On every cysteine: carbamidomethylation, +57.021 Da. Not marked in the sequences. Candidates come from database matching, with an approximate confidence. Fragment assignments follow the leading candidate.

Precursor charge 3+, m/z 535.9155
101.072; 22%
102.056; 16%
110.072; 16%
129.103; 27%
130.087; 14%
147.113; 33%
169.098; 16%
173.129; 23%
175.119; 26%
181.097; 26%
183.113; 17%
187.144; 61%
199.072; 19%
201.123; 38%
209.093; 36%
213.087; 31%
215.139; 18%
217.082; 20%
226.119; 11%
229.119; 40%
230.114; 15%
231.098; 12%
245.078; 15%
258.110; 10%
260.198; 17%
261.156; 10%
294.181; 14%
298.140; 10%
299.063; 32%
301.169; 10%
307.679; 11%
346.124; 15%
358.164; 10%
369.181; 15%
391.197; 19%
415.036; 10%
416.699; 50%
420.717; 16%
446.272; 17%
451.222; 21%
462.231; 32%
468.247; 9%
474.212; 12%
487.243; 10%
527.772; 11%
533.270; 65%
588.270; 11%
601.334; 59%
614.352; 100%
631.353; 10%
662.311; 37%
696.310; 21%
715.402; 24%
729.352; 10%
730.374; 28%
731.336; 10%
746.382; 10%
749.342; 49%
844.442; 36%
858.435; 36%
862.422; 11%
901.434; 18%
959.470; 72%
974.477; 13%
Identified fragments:
175.119	y1
416.699	y7^2+
474.212	y8^2+
588.270	y10^2+
696.310	y12^2+
215.139	b2
187.144	a2
102.056	imm. E
Best hit: TLTDEVN(+0.98)SPDSDRR
Match probability: 75%
Measured neutral mass: 1604.725 Da

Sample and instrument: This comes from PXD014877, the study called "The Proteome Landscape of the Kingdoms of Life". Sample conditions: organism: Gallus gallus; fraction: high-pH fraction 7. Protease used: trypsin. The peptide ions were fragmented by HCD; the mass spectrometer was Q Exactive.